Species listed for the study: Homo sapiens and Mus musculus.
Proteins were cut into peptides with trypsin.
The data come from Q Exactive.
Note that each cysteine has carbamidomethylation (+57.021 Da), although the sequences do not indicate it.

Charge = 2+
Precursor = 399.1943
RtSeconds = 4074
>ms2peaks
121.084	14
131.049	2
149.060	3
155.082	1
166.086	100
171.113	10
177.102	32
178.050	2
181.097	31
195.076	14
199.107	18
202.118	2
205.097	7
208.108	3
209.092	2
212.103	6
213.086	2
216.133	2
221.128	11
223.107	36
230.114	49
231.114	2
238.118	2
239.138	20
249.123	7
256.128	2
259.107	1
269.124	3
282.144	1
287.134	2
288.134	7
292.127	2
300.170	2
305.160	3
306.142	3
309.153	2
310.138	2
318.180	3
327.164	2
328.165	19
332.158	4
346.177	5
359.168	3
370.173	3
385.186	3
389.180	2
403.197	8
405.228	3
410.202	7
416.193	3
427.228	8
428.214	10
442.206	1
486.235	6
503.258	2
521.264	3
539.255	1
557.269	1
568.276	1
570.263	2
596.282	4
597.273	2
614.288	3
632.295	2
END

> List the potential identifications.
TQPTFGF, 0.95

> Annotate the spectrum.
166.086: y1 | 223.107: y2 | 370.173: y3 | 568.276: y5 | 230.114: b2 | 327.164: b3 | 428.214: b4 | 632.295: b6 | 205.097: y2-H2O | 212.103: b2-H2O | 213.086: b2-NH3 | 309.153: b3-H2O | 310.138: b3-NH3 | 410.202: b4-H2O | 557.269: b5-H2O | 614.288: b6-H2O | 202.118: a2 | 171.113: PT-CO internal | 181.097: PT-H2O internal | 199.107: PT internal | 221.128: TF-CO internal | 231.114: TF-H2O internal | 249.123: TF internal | 288.134: TFG-H2O internal | 306.142: TFG internal | 328.165: PTF-H2O internal | 346.177: PTF internal | 403.197: PTFG internal

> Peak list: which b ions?
b2, b3, b4 and b6.

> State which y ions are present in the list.
y1, y2, y3 and y5.

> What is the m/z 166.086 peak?
m/z 166.086 is identified as y1, representing the last residue (F), charge 1+.